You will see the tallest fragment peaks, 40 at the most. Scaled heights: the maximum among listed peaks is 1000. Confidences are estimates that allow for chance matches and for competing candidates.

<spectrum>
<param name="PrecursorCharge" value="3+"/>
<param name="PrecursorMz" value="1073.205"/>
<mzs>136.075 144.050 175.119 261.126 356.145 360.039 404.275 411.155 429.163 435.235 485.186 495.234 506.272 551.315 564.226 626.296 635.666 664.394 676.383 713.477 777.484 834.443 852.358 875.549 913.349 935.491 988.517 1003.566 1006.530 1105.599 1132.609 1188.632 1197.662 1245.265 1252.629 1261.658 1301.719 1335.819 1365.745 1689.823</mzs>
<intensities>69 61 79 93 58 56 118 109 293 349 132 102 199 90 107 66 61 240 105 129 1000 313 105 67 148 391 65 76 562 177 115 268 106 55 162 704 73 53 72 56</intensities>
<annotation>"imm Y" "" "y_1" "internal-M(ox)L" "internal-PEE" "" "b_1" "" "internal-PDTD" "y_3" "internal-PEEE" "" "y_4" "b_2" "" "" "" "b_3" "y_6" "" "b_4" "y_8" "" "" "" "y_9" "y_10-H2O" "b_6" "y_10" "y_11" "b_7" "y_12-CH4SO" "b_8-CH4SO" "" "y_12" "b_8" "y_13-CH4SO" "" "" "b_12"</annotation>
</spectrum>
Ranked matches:
1. (itraq8)-VM(ox)LLPEEEPDTDYIM(ox)VATGTGIAPYR (prob. 0.99)
Mods: an iTRAQ 8-plex tag on the N-terminus, oxidation on M2 and oxidation on M15 | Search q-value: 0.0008 | Measured neutral mass: 3216.593 Da | Residues the ladder does not order: P5-E6, P9-D12, Y13-I14, G19-T20, G21-I22, P24-Y25

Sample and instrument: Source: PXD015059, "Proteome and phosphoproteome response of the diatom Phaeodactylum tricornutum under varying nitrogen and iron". Sampled organism(s): Phaeodactylum tricornutum. The sample: material: cells. The peptides result from digestion with trypsin. Mass spectrometer used: LTQ Orbitrap Velos.